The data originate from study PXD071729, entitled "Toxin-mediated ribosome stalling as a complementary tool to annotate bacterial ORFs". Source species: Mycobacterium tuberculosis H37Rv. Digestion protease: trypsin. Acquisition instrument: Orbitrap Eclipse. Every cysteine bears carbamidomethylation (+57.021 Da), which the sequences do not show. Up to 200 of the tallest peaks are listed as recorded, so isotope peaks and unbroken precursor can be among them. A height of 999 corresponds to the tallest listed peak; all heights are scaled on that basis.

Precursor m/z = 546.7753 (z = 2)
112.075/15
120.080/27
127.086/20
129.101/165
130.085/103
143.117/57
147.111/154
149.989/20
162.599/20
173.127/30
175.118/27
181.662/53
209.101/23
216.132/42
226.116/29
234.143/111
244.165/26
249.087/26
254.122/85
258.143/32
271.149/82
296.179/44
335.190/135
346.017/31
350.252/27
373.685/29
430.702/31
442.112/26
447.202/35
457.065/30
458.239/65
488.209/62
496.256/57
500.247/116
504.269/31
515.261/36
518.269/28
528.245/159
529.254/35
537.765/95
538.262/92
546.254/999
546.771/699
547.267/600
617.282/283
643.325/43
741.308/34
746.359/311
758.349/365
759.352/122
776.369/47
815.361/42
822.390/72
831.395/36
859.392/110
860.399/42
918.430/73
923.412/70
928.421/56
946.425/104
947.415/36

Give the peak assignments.
147.111 y1 | 234.143 y2 | 335.190 y3 | 822.390 y7 | 271.149 b2 | 496.256 b4 | 643.325 b5 | 758.349 b6 | 859.392 b7 | 946.425 b8 | 129.101 y1-H2O | 130.085 y1-NH3 | 216.132 y2-H2O | 254.122 b2-NH3 | 928.421 b8-H2O | 918.430 a8 | 537.765 precursor-H2O^2+ | 546.771 precursor^2+ | 226.116 int. PQ | 488.209 int. PQFD | 120.080 F immonium | 538.262 precursor-H2O^2+ iso1 | 759.352 b6 iso1 | 860.399 b7 iso1

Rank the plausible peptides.
NRPQFDTSK (very high, 99%)

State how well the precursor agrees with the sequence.
With a calculated m/z of 546.7753, the error comes to +0.1 ppm.

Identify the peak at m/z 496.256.
That's b4 at m/z 496.256, in other words the first 4 residues (NRPQ), charge 1+.